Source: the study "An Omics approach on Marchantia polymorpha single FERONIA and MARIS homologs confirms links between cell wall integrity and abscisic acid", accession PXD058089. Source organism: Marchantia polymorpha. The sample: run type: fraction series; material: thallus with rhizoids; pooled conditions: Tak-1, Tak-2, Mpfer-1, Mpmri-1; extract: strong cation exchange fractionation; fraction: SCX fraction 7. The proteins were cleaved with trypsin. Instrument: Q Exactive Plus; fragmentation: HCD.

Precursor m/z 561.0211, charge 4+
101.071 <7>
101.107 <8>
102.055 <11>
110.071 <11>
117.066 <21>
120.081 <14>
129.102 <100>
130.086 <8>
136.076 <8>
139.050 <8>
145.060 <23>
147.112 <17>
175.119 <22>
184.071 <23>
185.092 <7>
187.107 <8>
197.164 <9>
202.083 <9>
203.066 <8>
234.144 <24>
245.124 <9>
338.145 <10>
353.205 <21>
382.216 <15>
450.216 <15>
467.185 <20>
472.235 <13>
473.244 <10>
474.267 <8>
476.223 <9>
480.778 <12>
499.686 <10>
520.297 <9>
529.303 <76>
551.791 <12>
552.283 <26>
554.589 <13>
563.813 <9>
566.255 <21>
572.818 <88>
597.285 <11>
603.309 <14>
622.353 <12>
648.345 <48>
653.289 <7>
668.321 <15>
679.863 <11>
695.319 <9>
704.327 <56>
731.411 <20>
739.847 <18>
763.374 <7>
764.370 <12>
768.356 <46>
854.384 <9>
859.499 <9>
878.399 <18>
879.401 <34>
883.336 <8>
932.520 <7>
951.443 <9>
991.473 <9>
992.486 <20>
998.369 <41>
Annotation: [(101.107, "imm K"), (102.055, "imm E"), (110.071, "imm H"), (175.119, "y1"), (338.145, "b3"), (353.205, "y9 3+"), (382.216, "y10 3+"), (467.185, "b4"), (474.267, "y4"), (480.778, "y8 2+"), (499.686, "b9 2+"), (520.297, "y9-H2O 2+"), (529.303, "y9 2+"), (563.813, "y10-H2O 2+"), (566.255, "b5"), (572.818, "y10 2+"), (603.309, "y5"), (622.353, "y11 2+"), (653.289, "b6"), (679.863, "y12 2+"), (731.411, "y6"), (859.499, "y7"), (883.336, "b8"), (998.369, "b9")]
Peptide candidates:
1) AEHEVSDDDVSPTKKEEVAR (confidence 0.99)
Modifications: none
Calculated mass: 2240.0557 Da
Intensity explained: 39%
Bonds covered: 14 of 19
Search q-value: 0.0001
From protein: Stomatal closure-related actin-binding protein 1 (AXG93_402s1170, A0A176WCP6)
Precursor neutral mass: 2240.055 Da
Order not fixed by the main ion series: A1-H3, E17-A19